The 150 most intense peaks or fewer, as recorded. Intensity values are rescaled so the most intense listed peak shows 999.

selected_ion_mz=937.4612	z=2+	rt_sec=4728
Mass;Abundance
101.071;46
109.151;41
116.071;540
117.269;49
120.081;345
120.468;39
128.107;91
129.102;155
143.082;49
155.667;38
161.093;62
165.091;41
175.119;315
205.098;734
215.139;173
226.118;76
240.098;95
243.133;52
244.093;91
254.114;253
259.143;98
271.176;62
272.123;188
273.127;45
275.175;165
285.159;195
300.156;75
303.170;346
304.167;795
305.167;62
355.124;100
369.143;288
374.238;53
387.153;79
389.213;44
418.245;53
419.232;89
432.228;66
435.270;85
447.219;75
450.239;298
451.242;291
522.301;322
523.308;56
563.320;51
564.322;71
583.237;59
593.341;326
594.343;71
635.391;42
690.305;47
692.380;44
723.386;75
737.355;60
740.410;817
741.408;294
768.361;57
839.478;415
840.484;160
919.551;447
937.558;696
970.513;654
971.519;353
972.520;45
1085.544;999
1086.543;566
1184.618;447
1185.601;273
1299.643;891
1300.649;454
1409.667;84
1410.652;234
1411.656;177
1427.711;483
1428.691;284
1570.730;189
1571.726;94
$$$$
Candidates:
  FGVE[Methyl]QDVDMVFASFIR | 90%
Mods: methylation on E4 | Calculated monoisotopic mass: 1872.9080 Da | Bonds covered: 13 of 15 | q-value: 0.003 | Taxon: Homo sapiens | Observed mass: 1872.908 Da | Order not shown by the fragments: F1-G2, F14-I15
Matched peaks: 101.071 immonium Q, 120.081 immonium F, 175.119 y(1)+, 205.098 b(2)+, 215.139 VE[Methyl]-CO internal, 243.133 VE[Methyl] internal, 244.093 QD internal, 254.114 E[Methyl]Q-H2O internal, 271.176 y(2)-NH3+, 272.123 E[Methyl]Q internal, 273.127 E[Methyl]Q internal isotope, 300.156 GVE[Methyl] internal, 304.167 b(3)+, 369.143 E[Methyl]QD-H2O internal, 387.153 E[Methyl]QD internal, 418.245 y(3)-NH3+, 419.232 a(4)+, 435.270 y(3)+, 447.219 b(4)+, 522.301 y(4)+, 523.308 y(4)+ isotope, 593.341 y(5)+, 594.343 y(5)+ isotope, 690.305 b(6)+, 723.386 y(6)-NH3+, 740.410 y(6)+, 741.408 y(6)+ isotope, 839.478 y(7)+, 840.484 y(7)+ isotope, 970.513 y(8)+, 971.519 y(8)+ isotope, 972.520 y(8)+ 2nd isotope, 1085.544 y(9)+, 1086.543 y(9)+ isotope, 1184.618 y(10)+, 1299.643 y(11)+, 1300.649 y(11)+ isotope, 1409.667 y(12)-H2O+, 1410.652 y(12)-NH3+, 1411.656 y(12)-NH3+ isotope, 1427.711 y(12)+, 1570.730 y(13)+, 1571.726 y(13)+ isotope

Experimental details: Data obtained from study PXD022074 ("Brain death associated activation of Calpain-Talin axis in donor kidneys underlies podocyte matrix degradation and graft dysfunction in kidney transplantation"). The specimen is from Homo sapiens. Experimental condition: run type: fraction series; material: kidney cortex biopsy, pooled; fraction: gel slice 12. Protease: trypsin. Spectra were acquired on Q Exactive HF.